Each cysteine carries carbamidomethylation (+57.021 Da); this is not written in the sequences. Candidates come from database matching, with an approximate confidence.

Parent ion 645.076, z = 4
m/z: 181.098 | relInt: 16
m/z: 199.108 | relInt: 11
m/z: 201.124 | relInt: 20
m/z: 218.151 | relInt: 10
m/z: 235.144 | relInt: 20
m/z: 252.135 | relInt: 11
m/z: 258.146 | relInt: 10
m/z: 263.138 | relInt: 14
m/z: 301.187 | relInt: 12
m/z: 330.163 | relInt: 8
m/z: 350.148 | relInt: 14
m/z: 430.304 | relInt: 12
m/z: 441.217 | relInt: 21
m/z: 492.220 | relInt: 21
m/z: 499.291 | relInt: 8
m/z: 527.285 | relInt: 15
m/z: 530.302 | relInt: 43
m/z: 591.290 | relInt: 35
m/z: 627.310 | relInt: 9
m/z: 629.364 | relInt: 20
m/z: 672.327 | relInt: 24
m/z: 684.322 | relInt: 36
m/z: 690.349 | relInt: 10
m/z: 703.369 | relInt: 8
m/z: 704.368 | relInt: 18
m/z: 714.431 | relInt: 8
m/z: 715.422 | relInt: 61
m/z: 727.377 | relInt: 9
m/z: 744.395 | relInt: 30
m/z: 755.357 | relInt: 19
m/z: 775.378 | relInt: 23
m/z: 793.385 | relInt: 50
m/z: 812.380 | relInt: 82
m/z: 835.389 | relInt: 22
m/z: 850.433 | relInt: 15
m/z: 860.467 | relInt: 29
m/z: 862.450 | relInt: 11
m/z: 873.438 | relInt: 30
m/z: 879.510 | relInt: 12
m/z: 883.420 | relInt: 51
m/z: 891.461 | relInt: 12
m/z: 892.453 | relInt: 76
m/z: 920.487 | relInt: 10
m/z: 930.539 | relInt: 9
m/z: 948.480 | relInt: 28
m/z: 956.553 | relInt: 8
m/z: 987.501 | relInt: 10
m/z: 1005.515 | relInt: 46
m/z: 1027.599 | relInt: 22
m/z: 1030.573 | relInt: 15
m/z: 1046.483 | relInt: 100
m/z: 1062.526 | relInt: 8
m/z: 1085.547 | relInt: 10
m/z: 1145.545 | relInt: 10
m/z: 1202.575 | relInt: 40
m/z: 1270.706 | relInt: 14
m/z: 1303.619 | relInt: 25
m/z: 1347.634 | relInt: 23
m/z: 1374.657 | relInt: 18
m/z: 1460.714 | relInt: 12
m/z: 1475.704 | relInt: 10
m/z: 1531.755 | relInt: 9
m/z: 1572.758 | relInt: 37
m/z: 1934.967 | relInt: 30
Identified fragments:
| m/z | ion |
|---|---|
| 441.217 | y3 +HER |
| 684.322 | y5 +GW |
| 755.357 | y6 +A |
| 812.380 | y7 +G |
| 883.420 | y8 +A |
| 1046.483 | y9 +Y |
| 1145.545 | y10 +V |
| 1202.575 | y11 +G |
| 1303.619 | y12 +T |
| 1374.657 | y13 +A |
| 1475.704 | y14 +T |
| 1572.758 | y15 +P |
| 793.385 | b8 |
| 892.453 | b9 +V |
| 775.378 | b8-H2O |
| 181.098 | PT-H2O internal |
| 199.108 | PT internal |
| 201.124 | TV internal |
| 235.144 | VY-CO internal |
| 258.146 | TGV internal |
| 263.138 | VY internal |
| 350.148 | PHD internal |
| 492.220 | PHDAA internal |
| 527.285 | PTATGV internal |
| 591.290 | PHDAAV internal |
Matches:
- TTVPHDAAVLPTATGVYAGAGWHER (prob. 0.99)
Molecular formula: C115H173N33O35
Monoisotopic mass: 2576.2772 Da
Backbone bonds with an ion: 14 of 24
Taxon: Streptomyces rimosus

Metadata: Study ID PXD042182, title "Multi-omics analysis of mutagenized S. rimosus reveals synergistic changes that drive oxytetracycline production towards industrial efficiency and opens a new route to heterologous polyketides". Taxonomy: Streptomyces rimosus subsp. rimosus. Experimental condition: material: cells. Protease for the digest: trypsin. The spectra were recorded on Q Exactive HF. Peaks come from MaxQuant's processed lists, in which most multiply charged fragments are given as 1+.